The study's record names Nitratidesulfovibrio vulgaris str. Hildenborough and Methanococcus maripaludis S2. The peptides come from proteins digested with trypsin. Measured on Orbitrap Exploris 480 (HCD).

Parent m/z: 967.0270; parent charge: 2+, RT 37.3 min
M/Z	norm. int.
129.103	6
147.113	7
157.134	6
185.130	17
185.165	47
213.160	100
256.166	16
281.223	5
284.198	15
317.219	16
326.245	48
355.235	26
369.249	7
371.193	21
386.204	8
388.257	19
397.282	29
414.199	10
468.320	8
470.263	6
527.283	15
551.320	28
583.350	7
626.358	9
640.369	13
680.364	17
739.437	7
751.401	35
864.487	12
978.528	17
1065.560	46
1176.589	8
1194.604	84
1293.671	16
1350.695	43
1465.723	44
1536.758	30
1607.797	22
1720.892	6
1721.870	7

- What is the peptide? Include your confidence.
  IVIAADGVESNIAEYAGLK
Assignment confidence: firm

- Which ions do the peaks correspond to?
  y1 = 147.113; y3 = 317.219; y4 = 388.257; y5 = 551.320; y6 = 680.364; y7 = 751.401; y8 = 864.487; y9 = 978.528; y10 = 1065.560; y11 = 1194.604; y12 = 1293.671; y13 = 1350.695; y14 = 1465.723; y15 = 1536.758; y16 = 1607.797; y17 = 1720.892; b2 = 213.160; b3 = 326.245; b4 = 397.282; b5 = 468.320; b6 = 583.350; b7 = 640.369; b8 = 739.437; y1-H2O = 129.103; y11-H2O = 1176.589; a2 = 185.165; internal IA-CO = 157.134; internal IA = 185.130; internal IAA = 256.166; internal VIA = 284.198; internal VIAA = 355.235; internal IAAD = 371.193; internal SNIA = 386.204

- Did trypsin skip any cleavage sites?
  No.